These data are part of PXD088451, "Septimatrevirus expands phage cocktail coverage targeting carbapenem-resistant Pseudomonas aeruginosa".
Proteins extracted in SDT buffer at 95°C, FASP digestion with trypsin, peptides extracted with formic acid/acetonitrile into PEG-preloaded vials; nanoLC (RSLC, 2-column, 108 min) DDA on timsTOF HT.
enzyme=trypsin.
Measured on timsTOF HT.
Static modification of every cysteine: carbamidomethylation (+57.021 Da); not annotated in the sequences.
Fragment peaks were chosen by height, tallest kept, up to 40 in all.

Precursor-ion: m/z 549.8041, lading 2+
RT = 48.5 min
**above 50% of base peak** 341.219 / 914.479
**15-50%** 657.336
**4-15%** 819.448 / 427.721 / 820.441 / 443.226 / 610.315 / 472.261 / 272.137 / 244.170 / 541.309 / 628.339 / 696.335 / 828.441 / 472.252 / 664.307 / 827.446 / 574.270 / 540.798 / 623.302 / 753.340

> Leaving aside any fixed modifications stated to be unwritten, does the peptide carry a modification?
None.

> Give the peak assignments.
- y3, 341.219
- y4, 472.261
- y6, 657.336
- y8, 827.446
- y9, 914.479
- b7-NH3, 610.315
- prec-H2O 2+, 540.798

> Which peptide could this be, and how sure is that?
1. AISGINAMPPK [0.99]

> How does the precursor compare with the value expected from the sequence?
The m/z calculates to 549.8024, so the error is +3.0 ppm.

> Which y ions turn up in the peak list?
y3, y4, y6, y8 and y9.

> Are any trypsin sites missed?
Missed sites: 0.

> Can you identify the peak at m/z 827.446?
m/z 827.446 is due to y8, that is, the last 8 residues (GINAMPPK), charge 1+.